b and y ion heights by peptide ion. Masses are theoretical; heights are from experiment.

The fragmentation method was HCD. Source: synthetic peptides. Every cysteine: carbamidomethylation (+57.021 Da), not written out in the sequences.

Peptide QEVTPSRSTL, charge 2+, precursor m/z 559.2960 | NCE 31
132.102 2 y1
258.108 17 b2
330.687 22 y6 2+
357.177 6 b3
381.211 3 y7 2+
493.749 7 b9 2+
563.315 8 y5
660.367 100 y6
761.415 53 y7
860.484 51 y8
989.526 5 y9

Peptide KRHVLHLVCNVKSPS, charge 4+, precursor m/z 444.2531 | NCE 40
106.050 5 y1
203.103 46 y2
211.635 2 b3 2+
257.829 3 b6 3+
285.203 4 b2
290.135 12 y3
317.711 2 b5 2+
328.547 2 b8 3+
386.240 100 b6 2+
418.230 15 y4
422.262 4 b3
442.783 75 b7 2+
492.317 30 b8 2+
517.298 3 y5
521.331 8 b4
524.637 5 b13 3+
572.332 8 b9 2+
629.354 24 b10 2+
634.415 21 b5
678.888 10 b11 2+
771.474 12 b6
884.558 4 b7
983.626 3 b8

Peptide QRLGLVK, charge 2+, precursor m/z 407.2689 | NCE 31
147.113 53 y1
228.140 2 b4 2+
246.181 14 y2
284.682 2 b5 2+
285.167 5 b2
416.287 2 y4
455.272 21 b4
529.371 3 y5
568.357 100 b5
667.425 39 b6

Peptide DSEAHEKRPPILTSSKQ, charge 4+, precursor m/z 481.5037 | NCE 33
147.076 100 y1
203.066 19 b2
225.121 3 y4 2+
275.171 27 y2
275.645 9 y5 2+
332.109 5 b3
332.187 2 y6 2+
362.203 23 y3
383.188 2 b10 3+
449.235 63 y4
485.782 3 y9 2+
492.260 4 b13 3+
507.623 15 y13 3+
531.302 22 y14 3+
540.205 5 b5
550.283 82 y5
563.833 3 y10 2+
574.316 28 y15 3+
603.327 25 y16 3+
630.820 77 b11 2+
663.367 17 y6
687.362 23 b12 2+
692.401 9 y12 2+

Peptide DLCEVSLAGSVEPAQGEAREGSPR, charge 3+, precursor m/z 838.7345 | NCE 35
175.119 27 y1
229.118 18 b2
272.172 7 y2
359.204 1 y3
386.707 3 y7 2+
389.149 38 b3
416.225 11 y4
479.739 2 y9 2+
518.192 17 b4
543.768 2 y10 2+
545.268 3 y5
617.260 4 b5
627.813 62 y12 2+
692.334 17 y13 2+
704.292 2 b6
741.868 11 y14 2+
772.406 6 y7
785.384 17 y15 2+
813.895 100 y16 2+
849.414 86 y17 2+
905.956 30 y18 2+
949.472 89 y19 2+
999.006 27 y20 2+
1063.527 17 y21 2+
1143.543 7 y22 2+
1254.619 3 y12

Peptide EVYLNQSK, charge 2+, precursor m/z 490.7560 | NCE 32
147.113 38 y1
229.118 18 b2
234.145 25 y2
362.203 18 y3
376.701 15 y6 2+
392.182 3 b3
476.246 100 y4
589.330 77 y5
752.394 87 y6

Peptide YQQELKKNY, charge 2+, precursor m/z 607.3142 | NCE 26
182.081 6 y1
292.129 100 b2
296.124 29 y2
420.188 15 b3
424.219 27 y3
459.756 11 b7 2+
461.753 19 y7 2+
516.777 93 b8 2+
525.783 95 y8 2+
549.230 16 b4
552.314 22 y4
662.314 13 b5
665.398 21 y5
790.409 4 b6
794.441 22 y6
918.504 21 b7
922.499 57 y7
1032.547 2 b8
1050.558 5 y8

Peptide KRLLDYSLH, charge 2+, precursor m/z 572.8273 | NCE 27
156.077 100 y1
269.161 9 y2
285.203 2 b2
356.193 3 y3
438.751 2 b7 2+
495.293 3 b8 2+
508.780 3 y8 2+
511.371 2 b4
519.256 17 y4
626.398 25 b5
634.283 2 y5
789.462 4 b6
860.451 3 y7
876.494 9 b7
989.578 53 b8

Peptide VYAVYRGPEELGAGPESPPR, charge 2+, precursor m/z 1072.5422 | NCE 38
175.119 22 y1
263.139 70 b2
272.172 11 y2
334.176 100 b3
369.224 52 y3
433.245 15 b4
456.257 95 y4
596.308 2 b5
668.331 2 y13 2+
682.352 15 y6
739.373 22 y7
752.409 34 b6
774.892 8 y15 2+
809.430 11 b7
810.410 14 y8
856.424 6 y16 2+
867.432 29 y9
905.958 6 y17 2+
941.476 7 y18 2+
980.516 36 y10
1023.008 4 y19 2+
1035.526 24 b9
1109.559 22 y11
1164.568 25 b10
1277.652 9 b11
1334.674 8 b12
1335.654 26 y13
1392.675 58 y14
1405.711 11 b13
1462.733 11 b14
1688.828 16 b16
1775.860 5 b17

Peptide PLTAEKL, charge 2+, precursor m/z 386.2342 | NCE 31
132.102 29 y1
211.144 68 b2
260.197 100 y2
312.192 39 b3
383.229 12 b4
389.239 30 y3
460.277 28 y4
512.271 11 b5
561.324 73 y5
674.408 40 y6

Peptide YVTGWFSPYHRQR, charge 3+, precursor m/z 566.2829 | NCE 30
175.119 4 y1
263.139 11 b2
428.730 2 y6 2+
472.246 4 y7 2+
545.781 12 y8 2+
638.820 8 y9 2+
667.331 20 y10 2+
717.855 100 y11 2+
767.389 9 y12 2+

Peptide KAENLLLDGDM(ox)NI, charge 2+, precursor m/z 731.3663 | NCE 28
132.102 7 y1
200.139 19 b2
246.145 49 y2
329.182 25 b3
335.200 2 b6 2+
391.742 2 b7 2+
393.180 24 y3
443.225 10 b4
449.256 3 b8 2+
508.207 3 y4
535.280 9 b10 2+
556.309 56 b5
565.229 10 y5
608.798 14 b11 2+
665.819 6 b12 2+
669.393 100 b6
680.256 23 y6
782.477 98 b7
793.340 29 y7
897.504 47 b8
906.424 9 y8
954.525 7 b9
1019.508 1 y9
1069.552 37 b10
1216.588 22 b11
1330.631 5 b12